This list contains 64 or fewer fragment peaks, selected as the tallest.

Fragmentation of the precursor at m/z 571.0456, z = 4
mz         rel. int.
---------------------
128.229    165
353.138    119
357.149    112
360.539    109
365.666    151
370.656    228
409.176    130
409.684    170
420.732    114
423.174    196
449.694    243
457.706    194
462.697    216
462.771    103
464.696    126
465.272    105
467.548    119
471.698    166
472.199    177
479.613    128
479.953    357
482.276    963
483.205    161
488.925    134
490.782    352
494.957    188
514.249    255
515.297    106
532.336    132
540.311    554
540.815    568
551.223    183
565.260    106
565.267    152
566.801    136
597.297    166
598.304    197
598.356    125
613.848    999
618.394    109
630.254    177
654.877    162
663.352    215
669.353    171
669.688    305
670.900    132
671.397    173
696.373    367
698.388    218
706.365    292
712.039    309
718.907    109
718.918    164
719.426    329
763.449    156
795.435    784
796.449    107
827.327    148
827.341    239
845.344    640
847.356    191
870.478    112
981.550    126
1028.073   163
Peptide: FEEHSQSPLFVGKVVDPTHK
Certainty: 0.99
Other candidates: none
Calculated monoisotopic mass: 2280.1539 Da
Matched intensity: 50%
Source protein: Alpha-1-antitrypsin 1-5 (Serpina1e, Q00898)
Protein's organism: Mus musculus
Measured neutral mass: 2280.153 Da
Order taken from the database: E2-S5, Q6-S7, G12-K13, P17-K20
Identified fragments:
m/z 613.848: y11^2
m/z 482.276: y4
m/z 795.435: y7
m/z 845.344: b7
m/z 540.815: y10^2 iso1
m/z 540.311: y10^2
m/z 696.373: y6
m/z 490.782: y9^2
m/z 712.039: y19^3
m/z 370.656: b6-H2O^2
m/z 462.697: b8-H2O^2
m/z 423.174: b7^2
m/z 472.199: b8^2 iso1
m/z 630.254: b5
m/z 471.698: b8^2
m/z 597.297: y5
m/z 718.918: y13^2
m/z 827.327: b7-H2O
m/z 479.613: y13^3
m/z 360.539: y10^3

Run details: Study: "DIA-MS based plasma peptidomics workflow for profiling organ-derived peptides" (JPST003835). Biological source: Mus musculus. Sample conditions: material: plasma; extract: endogenous peptide extract. The analysis was done without digesting the sample with a protease. Mass spectrometer: timsTOF HT.